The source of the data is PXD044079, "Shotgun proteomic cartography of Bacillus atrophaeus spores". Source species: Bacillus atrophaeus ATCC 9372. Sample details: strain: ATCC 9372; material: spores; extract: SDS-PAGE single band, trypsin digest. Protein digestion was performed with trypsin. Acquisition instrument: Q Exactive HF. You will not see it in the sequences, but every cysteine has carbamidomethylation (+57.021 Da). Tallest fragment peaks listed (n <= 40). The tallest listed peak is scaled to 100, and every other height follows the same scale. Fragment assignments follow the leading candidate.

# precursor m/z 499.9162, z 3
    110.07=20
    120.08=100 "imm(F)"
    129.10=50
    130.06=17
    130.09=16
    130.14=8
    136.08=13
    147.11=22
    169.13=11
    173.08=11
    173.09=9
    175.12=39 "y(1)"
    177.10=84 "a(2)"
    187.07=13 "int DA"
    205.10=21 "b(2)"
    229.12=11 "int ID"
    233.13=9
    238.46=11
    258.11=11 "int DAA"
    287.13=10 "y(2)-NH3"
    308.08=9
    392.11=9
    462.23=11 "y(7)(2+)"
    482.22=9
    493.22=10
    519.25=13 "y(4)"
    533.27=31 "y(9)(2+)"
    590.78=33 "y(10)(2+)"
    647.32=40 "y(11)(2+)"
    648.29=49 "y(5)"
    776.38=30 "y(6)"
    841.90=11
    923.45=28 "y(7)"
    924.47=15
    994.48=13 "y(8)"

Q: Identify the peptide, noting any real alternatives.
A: GFIDAAFKETNER 99%